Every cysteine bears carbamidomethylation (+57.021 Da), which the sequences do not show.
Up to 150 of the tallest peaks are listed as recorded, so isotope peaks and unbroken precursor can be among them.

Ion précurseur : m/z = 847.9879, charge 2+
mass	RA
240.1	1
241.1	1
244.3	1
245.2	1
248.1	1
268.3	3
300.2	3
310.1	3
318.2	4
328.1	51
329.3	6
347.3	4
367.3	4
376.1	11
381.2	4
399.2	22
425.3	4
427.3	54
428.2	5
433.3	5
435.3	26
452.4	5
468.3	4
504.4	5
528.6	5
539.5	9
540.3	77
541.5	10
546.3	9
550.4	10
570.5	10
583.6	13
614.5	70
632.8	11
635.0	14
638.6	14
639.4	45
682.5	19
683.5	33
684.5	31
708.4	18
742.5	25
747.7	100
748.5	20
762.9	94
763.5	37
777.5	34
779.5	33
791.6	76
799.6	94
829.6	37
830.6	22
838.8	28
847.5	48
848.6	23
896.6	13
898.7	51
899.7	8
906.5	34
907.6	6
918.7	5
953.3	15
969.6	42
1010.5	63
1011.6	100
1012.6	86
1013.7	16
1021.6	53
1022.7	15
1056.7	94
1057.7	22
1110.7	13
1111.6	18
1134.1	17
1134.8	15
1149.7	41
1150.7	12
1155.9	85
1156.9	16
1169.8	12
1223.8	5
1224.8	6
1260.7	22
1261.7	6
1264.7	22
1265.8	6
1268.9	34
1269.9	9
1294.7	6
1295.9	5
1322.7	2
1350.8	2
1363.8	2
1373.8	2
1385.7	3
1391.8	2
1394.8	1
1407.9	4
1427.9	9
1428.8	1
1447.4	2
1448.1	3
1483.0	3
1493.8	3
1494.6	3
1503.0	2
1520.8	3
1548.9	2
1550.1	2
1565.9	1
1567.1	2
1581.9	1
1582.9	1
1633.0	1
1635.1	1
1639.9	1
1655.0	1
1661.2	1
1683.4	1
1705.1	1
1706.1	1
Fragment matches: a3 (300.2), b3-H2O (310.1), b3 (328.1), y3 (347.3), a4 (399.2), b4 (427.3), b4 isotope (428.2), b5 (540.3), y6 (614.5), y13^2 (635.0), b6 (639.4), b7-H2O (708.4), y7 (742.5), y16^2 (777.5), y8 (799.6), b9 (896.6), y9 (898.7), y9 isotope (899.7), y10 (969.6), y11 (1056.7), y11 isotope (1057.7), y12 (1155.9), y12 isotope (1156.9), y13 (1268.9), y13 isotope (1269.9), y15 (1483.0), a16 (1520.8), b16 (1548.9)
Best match: (+26)-DADVIVSAVGKPGLVTK - fairly high
Monoisotopic mass: 1693.9614 Da | Error: -0.1 ppm | Share of listed intensity explained: 39% | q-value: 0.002 | From protein: Bifunctional protein FolD (folD, A6QFS2) | Protein positions: 201-217 | Organism: Staphylococcus aureus | Precursor neutral mass: 1693.961 Da | Order not shown by the fragments: P12-L14, V15-T16

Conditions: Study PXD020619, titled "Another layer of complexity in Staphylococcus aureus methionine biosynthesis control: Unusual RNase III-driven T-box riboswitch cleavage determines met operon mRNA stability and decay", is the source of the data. Species of origin: Staphylococcus aureus subsp. aureus str. Newman. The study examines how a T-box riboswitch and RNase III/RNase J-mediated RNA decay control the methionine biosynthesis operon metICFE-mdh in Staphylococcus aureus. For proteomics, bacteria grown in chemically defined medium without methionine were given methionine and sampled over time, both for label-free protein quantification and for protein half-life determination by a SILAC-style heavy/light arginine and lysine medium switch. The protease used was trypsin. Fragment m/z values are accurate only to about 0.5.